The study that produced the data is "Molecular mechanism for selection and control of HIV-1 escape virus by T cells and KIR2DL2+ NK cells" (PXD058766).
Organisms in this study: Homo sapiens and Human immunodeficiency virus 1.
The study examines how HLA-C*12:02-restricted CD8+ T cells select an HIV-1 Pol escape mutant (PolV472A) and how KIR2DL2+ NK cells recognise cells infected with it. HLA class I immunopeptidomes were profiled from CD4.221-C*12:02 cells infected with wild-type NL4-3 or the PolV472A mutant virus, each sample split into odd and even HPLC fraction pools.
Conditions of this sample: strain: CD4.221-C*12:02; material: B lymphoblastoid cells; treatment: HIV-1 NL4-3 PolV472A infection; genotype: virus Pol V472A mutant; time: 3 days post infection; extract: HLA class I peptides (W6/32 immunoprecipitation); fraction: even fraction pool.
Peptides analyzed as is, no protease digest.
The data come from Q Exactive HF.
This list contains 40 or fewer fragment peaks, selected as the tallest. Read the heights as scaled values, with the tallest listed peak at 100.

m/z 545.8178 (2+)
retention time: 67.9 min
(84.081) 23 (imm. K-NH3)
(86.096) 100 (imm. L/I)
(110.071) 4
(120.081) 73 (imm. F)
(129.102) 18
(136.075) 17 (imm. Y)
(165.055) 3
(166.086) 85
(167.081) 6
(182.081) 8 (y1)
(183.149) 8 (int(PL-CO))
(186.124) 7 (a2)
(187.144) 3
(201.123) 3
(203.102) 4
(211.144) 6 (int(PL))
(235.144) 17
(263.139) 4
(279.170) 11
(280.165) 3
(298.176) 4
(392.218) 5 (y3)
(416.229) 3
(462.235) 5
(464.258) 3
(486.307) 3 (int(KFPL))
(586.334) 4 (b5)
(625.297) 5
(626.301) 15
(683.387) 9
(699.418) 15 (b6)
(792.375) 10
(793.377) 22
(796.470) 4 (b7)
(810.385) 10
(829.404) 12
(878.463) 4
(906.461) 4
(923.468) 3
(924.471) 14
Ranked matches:
1) NVKFPLPIY | 80%
2) SRDKVIPLY | 15%
Measured neutral mass: 1089.621 Da